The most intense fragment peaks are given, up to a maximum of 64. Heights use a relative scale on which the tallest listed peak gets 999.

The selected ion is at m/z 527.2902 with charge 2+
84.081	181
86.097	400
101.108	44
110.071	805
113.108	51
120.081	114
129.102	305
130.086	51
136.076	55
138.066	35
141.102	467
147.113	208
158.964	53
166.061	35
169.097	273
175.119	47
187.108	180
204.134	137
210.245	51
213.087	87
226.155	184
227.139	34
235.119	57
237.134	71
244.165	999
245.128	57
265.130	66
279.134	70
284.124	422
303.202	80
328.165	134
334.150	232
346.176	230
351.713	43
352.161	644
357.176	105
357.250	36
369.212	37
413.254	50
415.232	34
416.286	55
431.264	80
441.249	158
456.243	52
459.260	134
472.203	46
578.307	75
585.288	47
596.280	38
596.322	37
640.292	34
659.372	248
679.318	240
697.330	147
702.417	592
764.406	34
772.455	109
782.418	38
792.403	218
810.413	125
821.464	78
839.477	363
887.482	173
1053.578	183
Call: DVHPFTIPK [99%]
Elemental formula: C50H76N12O13
Theoretical neutral mass: 1052.5655 Da
Error: +0.3 ppm
Explained intensity: 68%
Bonds covered: 6 of 8
Protein's organism: Candidatus Nitrosocaldus
Precursor neutral mass: 1052.566 Da
Specificity: one end was not made by the enzyme
Identified fragments: y1 at 147.113; y2 at 244.165; y3 at 357.250; y6 at 702.417; y6^2 at 351.713; y7 at 839.477; b3 at 352.161; b5 at 596.280; b6 at 697.330; b7 at 810.413; y1-18 at 129.102; y1-17 at 130.086; y2-18 at 226.155; y2-17 at 227.139; y7-18 at 821.464; b3-18 at 334.150; b6-18 at 679.318; b7-18 at 792.403; a2 at 187.108; a7 at 782.418; prec at 1053.578; int. HP at 235.119; int. VH at 237.134; int. PF at 245.128; int. PFT-18 at 328.165; int. PFT at 346.176; int. PFTI at 459.260; immonium K-17 at 84.081; immonium L/I at 86.097; immonium K at 101.108; immonium H at 110.071; immonium F at 120.081

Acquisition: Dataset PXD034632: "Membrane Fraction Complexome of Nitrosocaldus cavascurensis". Species sampled: Candidatus Nitrosocaldus cavascurensis. Conditions of this sample: material: cell membrane fraction; medium: freshwater medium with 1 mM ammonium chloride and 1 mM pyruvate; setting: bioreactor batch culture at 68 °C, pH 7.0; extract: n-dodecyl-beta-D-maltoside solubilized membrane proteins, blue-native PAGE gel bands. Enzyme: trypsin. Instrument: Q Exactive HF. Peaks come from MaxQuant's processed lists, in which most multiply charged fragments are given as 1+.